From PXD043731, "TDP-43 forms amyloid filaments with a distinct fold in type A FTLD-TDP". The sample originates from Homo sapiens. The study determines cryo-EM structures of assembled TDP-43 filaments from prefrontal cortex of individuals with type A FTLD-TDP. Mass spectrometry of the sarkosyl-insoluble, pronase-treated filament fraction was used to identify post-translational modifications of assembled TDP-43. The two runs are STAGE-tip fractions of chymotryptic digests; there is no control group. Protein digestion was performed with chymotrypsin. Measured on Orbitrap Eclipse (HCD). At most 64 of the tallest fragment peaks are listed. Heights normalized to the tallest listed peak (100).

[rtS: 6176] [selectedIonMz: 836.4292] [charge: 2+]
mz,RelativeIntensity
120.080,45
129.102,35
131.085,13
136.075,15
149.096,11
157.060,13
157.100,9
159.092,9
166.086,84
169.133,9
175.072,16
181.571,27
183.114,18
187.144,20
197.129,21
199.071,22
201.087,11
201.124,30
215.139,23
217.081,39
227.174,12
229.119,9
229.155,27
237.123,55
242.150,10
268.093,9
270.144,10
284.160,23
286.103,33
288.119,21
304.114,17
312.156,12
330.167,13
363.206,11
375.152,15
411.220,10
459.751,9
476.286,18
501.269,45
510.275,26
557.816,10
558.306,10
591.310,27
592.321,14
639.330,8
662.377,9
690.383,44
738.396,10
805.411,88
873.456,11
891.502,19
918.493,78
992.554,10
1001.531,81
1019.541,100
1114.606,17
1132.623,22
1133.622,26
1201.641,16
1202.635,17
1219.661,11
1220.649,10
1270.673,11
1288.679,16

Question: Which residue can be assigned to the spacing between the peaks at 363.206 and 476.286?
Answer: A residue mass of 113.084, that of leucine or isoleucine (L/I), matches the observed gap of 113.080.

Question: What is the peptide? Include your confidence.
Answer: {"KAYLDVDITLSSEAF": "confident"}

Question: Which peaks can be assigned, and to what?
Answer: imm(F) at 120.080, imm(Y) at 136.075, SS-H2O internal at 157.060, y1 at 166.086, SS internal at 175.072, b2-NH3 at 183.114, IT-CO internal at 187.144, IT-H2O internal at 197.129, SE-H2O internal at 199.071, EA internal at 201.087, LS internal at 201.124, IT internal at 215.139, SE internal at 217.081, LD internal at 229.119, y2 at 237.123, SSE-H2O internal at 286.103, SEA internal at 288.119, SSE internal at 304.114, DIT-H2O internal at 312.156, DIT internal at 330.167, b3 at 363.206, SSEA internal at 375.152, b8 2+ at 459.751, b4 at 476.286, b9-H2O 2+ at 501.269, b9 2+ at 510.275, b10-H2O 2+ at 557.816, b10-NH3 2+ at 558.306, b5 at 591.310, b6 at 690.383, b7 at 805.411, b8 at 918.493, b9-H2O at 1001.531, b9 at 1019.541, b10-H2O at 1114.606, b10 at 1132.623, b10 isotope at 1133.622, b11-H2O at 1201.641, b11-NH3 at 1202.635, b11 at 1219.661, b12-H2O at 1288.679

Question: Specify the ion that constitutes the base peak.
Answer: Ion: b9. m/z: 1019.541. Corresponds to the first 9 residues (KAYLDVDIT), charge 1+.